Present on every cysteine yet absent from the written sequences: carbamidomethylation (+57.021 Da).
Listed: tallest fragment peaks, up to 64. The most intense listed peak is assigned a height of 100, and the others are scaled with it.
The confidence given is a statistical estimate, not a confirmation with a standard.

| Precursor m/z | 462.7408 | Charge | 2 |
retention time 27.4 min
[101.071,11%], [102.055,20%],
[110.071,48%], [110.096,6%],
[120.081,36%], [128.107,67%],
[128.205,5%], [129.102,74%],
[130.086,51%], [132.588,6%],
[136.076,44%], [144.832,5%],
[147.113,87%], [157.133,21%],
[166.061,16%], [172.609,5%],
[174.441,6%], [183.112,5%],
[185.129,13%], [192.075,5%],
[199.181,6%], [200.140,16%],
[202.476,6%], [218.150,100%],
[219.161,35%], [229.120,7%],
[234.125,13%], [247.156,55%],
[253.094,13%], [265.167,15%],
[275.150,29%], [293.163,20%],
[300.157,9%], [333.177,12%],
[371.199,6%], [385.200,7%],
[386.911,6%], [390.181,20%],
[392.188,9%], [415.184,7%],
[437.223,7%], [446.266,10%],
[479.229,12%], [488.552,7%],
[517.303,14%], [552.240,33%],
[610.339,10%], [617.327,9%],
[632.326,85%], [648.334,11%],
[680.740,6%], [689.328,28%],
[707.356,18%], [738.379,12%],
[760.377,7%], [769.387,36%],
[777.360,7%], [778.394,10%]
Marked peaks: 147.113 = y1 +K | 218.150 = y2 +A | 333.177 = y3 +D | 446.266 = y4 +L | 517.303 = y5 +A | 632.326 = y6 +D | 769.387 = y7 +H | 385.200 = y7^2 | 293.163 = b2 +[Acetyl]-LH | 479.229 = b4 +DA | 129.102 = y1-18 | 130.086 = y1-17 | 200.140 = y2-18 | 275.150 = b2-18 | 390.181 = b3-18 | 689.328 = b6-18 | 760.377 = b7-18 | 128.107 = a1 | 265.167 = a2 | 157.133 = internal AL-28 | 185.129 = internal AL | 229.120 = internal LD | 253.094 = internal HD | 300.157 = internal DAL | 415.184 = internal DALD | 110.071 = imm H
Proposed peptide: [Acetyl]-LHDALDAK
Conf.: secure
Also possible: nothing close
Precursor error: -4.5 ppm | Share of listed intensity explained: 65% | Cleavages seen: 7 of 7 | Protein match: Fumarate hydratase, mitochondrial (FH, P07954) | Position in protein: 214-221 | Organism: Homo sapiens

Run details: Taxonomy: Homo sapiens. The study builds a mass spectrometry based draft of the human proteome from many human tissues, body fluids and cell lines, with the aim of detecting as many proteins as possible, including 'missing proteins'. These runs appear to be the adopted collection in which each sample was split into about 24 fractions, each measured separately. Proteolysis: trypsin. Precursors were fragmented using HCD.